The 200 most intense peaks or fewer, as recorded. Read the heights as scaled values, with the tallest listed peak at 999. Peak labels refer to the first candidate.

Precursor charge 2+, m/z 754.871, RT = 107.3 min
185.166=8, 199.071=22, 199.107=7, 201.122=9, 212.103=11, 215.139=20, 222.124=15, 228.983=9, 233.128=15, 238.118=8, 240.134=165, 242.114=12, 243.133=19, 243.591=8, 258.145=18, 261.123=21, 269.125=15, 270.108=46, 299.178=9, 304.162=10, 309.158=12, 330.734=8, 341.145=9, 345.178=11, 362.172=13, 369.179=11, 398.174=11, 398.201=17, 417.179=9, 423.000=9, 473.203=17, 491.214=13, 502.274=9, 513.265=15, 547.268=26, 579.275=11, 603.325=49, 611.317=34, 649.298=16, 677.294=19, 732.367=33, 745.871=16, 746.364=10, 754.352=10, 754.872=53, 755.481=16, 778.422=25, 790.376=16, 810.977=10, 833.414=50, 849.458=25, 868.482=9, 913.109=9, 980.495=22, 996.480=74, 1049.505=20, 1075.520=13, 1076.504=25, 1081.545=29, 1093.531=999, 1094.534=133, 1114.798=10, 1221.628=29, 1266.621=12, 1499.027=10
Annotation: 215.14 = internal IE-CO | 233.13 = internal PY-CO | 240.13 = internal EK-H2O | 243.13 = internal IE | 258.15 = internal EK | 261.12 = internal PY | 270.11 = b(3)-H2O | 304.16 = y(2) | 345.18 = internal SEK | 362.17 = internal PYT | 398.20 = b(4)-H2O | 417.18 = internal TEW | 491.21 = internal PYTE | 513.27 = b(5) | 547.27 = y(8)²⁺ | 603.33 = y(4) | 611.32 = y(9)²⁺ | 677.29 = internal PYTEW | 732.37 = y(5) | 745.87 = parent-H2O²⁺ | 754.87 = parent²⁺ | 790.38 = internal PYTEWI | 833.41 = y(6) | 996.48 = y(7) | 1075.52 = y(8)-H2O | 1076.50 = y(8)-NH3 | 1093.53 = y(8) | 1094.53 = y(8) M+1 | 1221.63 = y(9)
Proposed peptide: ASEKPYTEWIER - very strong, 99%
Modifications: none
Calculated monoisotopic mass: 1507.7307 Da
Share of listed intensity explained: 81%
Bonds covered: 7 of 11
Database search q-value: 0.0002
Observed mass: 1507.727 Da
Residues the ladder does not order: A1-E3, W9-I10, E11-R12

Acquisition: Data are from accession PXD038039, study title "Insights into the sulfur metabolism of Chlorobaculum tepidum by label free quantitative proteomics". The sample was prepared from Chlorobaculum tepidum TLS. Sample details: material: whole cell lysate; time: 40 hours post incubation. Protease: trypsin. The data were collected using HCD fragmentation.